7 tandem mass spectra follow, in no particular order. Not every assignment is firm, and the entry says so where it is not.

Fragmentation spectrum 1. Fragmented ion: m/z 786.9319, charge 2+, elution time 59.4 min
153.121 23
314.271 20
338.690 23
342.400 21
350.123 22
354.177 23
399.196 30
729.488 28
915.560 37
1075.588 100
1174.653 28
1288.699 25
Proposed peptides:
- VANNVC[+57.0215]WALVSLVK [90%]
Mass error: -0.1 ppm
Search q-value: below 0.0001
Protein's organism: Caenorhabditis elegans
Residues whose order the peaks leave open: V1-N3, A8-K14
Annotated peaks: 399.196 b4, 729.488 y7, 915.560 y8, 1075.588 y9, 1174.653 y10, 1288.699 y11

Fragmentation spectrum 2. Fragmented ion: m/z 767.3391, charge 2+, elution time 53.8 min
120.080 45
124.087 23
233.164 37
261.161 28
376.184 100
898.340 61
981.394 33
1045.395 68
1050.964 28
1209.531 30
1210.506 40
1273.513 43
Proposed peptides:
- IFDIFMGDM[+15.9949]DASR [55%]
- IFDIFM[+15.9949]GDMDASR [35%]
The fragments leave the site open.
Protein's organism: Caenorhabditis elegans
Annotated peaks (top candidate): 120.080 immonium F, 233.164 a2, 261.161 b2, 376.184 b3, 898.340 y8, 1045.395 y9, 1273.513 y11

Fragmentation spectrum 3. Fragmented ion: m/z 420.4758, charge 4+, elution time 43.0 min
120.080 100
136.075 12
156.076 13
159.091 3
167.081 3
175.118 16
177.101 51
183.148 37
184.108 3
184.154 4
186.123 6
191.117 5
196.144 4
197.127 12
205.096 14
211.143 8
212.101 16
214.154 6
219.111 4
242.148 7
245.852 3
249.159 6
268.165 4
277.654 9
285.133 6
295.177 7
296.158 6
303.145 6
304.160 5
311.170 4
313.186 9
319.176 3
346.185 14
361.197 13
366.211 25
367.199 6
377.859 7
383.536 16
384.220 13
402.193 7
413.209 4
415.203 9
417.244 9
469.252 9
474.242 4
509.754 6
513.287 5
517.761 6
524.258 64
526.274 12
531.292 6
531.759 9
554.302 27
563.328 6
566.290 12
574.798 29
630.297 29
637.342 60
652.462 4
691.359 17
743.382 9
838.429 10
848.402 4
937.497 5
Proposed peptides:
- QLAAFPNVFHHLER [99%]
Mass error: +0.1 ppm
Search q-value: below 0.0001
Protein's organism: Caenorhabditis elegans
Residues whose order the peaks leave open: Q1-L2
Annotated peaks: 120.080 immonium F, 175.118 y1, 184.108 int. PN-CO, 191.117 int. AF-CO, 212.101 int. PN, 214.154 a2, 219.111 int. AF, 242.148 b2, 277.654 y4++, 285.133 int. FH, 295.177 b3-H2O, 296.158 b3-NH3, 304.160 y2, 311.170 int. PNV, 313.186 b3, 346.185 y5++, 366.211 b4-H2O, 367.199 b4-NH3, 383.536 y9+++, 384.220 b4, 417.244 y3, 469.252 y7++, 513.287 b5-H2O, 517.761 y8-NH3++, 526.274 y8++, 531.292 b5, 554.302 y4, 566.290 y9-NH3++, 574.798 y9++, 691.359 y5, 838.429 y6, 937.497 y7

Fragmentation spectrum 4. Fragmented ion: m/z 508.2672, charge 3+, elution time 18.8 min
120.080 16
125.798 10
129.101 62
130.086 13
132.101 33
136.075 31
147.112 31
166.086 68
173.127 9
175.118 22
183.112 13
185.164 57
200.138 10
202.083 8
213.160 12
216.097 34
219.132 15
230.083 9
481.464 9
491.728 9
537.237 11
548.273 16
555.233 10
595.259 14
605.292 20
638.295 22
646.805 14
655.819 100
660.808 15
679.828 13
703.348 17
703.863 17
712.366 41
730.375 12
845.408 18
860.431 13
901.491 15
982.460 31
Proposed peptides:
- VLTNIHDKYYEK [99%]
Mass error: -1.9 ppm
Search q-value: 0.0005
Protein's organism: Caenorhabditis elegans
Residues whose order the peaks leave open: K8-E11
Annotated peaks: 129.101 y1-H2O, 130.086 y1-NH3, 136.075 immonium Y, 147.112 y1, 185.164 a2, 213.160 b2, 216.097 int. TN, 491.728 y7++, 548.273 y8++, 605.292 y9++, 646.805 y10-H2O++, 655.819 y10++, 679.828 b11-H2O++, 703.348 y11-H2O++, 703.863 y11-NH3++, 712.366 y11++, 730.375 y5, 845.408 y6, 982.460 y7

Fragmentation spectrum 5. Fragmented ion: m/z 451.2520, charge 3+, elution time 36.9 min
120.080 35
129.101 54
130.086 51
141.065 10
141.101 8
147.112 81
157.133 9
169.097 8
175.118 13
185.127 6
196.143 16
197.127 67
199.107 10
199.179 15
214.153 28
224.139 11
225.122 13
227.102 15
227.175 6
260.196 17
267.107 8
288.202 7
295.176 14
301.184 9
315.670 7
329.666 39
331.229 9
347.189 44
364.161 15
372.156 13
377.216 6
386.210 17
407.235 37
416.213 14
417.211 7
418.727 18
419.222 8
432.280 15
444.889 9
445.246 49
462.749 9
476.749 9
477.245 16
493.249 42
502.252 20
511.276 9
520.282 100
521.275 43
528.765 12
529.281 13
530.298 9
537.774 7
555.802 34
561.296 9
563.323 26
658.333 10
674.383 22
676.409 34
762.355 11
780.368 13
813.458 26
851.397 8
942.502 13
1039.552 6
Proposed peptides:
- QLAPEHLMTAIK [99%]
Mass error: +0.9 ppm
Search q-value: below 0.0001
Protein's organism: Caenorhabditis elegans
Residues whose order the peaks leave open: Q1-L2
Annotated peaks: 129.101 y1-H2O, 130.086 y1-NH3, 141.101 int. AP-CO, 147.112 y1, 157.133 int. LA-CO, 169.097 int. AP, 185.127 int. LA, 199.107 int. PE-CO, 214.153 a2, 224.139 b2-H2O, 225.122 b2-NH3, 227.102 int. PE, 260.196 y2, 267.107 int. EH, 295.176 b3-H2O, 329.666 b6-H2O++, 331.229 y3, 347.189 y9+++, 364.161 int. PEH, 386.210 b7-H2O++, 407.235 y7++, 432.280 y4, 445.246 precursor-H2O+++, 462.749 y8-H2O++, 477.245 int. PEHL, 502.252 b9-H2O++, 511.276 y9-H2O++, 520.282 y9++, 521.275 b5-H2O, 537.774 b10-H2O++, 555.802 y10++, 563.323 y5, 658.333 b6-H2O, 676.409 y6, 813.458 y7, 942.502 y8, 1039.552 y9

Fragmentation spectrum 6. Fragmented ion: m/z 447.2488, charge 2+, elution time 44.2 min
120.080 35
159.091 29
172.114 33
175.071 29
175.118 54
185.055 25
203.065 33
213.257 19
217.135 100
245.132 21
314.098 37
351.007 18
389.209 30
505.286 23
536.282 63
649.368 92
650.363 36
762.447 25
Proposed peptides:
- MLIFVDR [99%]
Mass error: -1.1 ppm
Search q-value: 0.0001
Protein's organism: Caenorhabditis elegans
Residues whose order the peaks leave open: V5-D6
Annotated peaks: 120.080 immonium F, 175.118 y1, 217.135 a2, 245.132 b2, 389.209 y3, 505.286 b4, 536.282 y4, 649.368 y5, 762.447 y6

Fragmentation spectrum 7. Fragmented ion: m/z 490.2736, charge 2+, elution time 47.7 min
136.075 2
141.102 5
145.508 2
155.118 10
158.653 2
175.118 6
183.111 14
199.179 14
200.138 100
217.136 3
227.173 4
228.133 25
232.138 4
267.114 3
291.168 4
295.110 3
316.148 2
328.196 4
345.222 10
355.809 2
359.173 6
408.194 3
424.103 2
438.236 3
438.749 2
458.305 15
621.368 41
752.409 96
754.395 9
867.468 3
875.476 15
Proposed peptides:
- NIMYLLGR [99%]
Mass error: +0.6 ppm
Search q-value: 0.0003
Protein's organism: Caenorhabditis elegans
Residues whose order the peaks leave open: N1-I2
Annotated peaks: 136.075 immonium Y, 175.118 y1, 199.179 int. LL-CO, 200.138 a2, 227.173 int. LL, 228.133 b2, 232.138 y2, 267.114 int. MY-CO, 295.110 int. MY, 328.196 y3-NH3, 345.222 y3, 359.173 b3, 408.194 int. IMY, 458.305 y4, 621.368 y5, 752.409 y6

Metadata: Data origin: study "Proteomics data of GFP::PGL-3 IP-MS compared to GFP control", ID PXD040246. Sample origin: Caenorhabditis elegans. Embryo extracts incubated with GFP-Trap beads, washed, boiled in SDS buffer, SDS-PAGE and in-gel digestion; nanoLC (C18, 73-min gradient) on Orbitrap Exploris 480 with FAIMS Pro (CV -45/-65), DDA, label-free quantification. Proteins were cut into peptides with trypsin. The instrument was Orbitrap Exploris 480, and the fragmentation method was HCD.